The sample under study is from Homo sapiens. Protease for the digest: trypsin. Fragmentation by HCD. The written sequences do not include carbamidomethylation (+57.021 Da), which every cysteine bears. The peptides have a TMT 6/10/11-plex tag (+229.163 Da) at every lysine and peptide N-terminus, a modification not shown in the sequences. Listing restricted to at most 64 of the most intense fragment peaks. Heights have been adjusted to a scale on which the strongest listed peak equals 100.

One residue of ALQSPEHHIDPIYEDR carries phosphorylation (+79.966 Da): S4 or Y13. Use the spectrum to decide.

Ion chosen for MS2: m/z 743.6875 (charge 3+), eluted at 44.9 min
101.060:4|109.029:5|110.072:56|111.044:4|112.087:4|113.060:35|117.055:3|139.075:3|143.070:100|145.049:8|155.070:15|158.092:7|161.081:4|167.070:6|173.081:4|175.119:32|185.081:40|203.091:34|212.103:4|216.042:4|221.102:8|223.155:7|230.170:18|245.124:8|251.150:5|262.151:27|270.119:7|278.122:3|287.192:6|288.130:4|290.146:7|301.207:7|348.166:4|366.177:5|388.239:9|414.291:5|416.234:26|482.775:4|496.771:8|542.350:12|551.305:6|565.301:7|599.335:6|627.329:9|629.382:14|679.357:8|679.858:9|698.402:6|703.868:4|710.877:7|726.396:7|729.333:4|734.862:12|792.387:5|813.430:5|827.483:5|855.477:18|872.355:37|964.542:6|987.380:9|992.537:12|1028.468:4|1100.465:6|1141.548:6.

It is on Y13, making the peptide ALQSPEHHIDPIY(+79.97)EDR. Y13, not S4, is consistent with b4 at 629.382, b6 at 855.477 and y6 at 872.355.

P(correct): 99%
Ion assignments:
- y1 +R, 175.119
- y2 +D, 290.146
- y6, 872.355
- y7 +D, 987.380
- y8 +I, 1100.465
- b1 +A, 301.207
- b2 +L, 414.291
- b3 +Q, 542.350
- b4 +S, 629.382
- b6 +PE, 855.477
- b7 +H, 992.537
- b7++, 496.771
- b8++ +H, 565.301
- b10++ +ID, 679.357
- y1-NH3, 158.092
- a6, 827.483
- a7, 964.542
- int(HID), 366.177
- int(PEHHID), 729.333
- Imm-H, 110.072
- Imm-R-NH3, 112.087
- Imm-Y(ph), 216.042
- tag ion, 230.170
- b10++ isotope, 679.858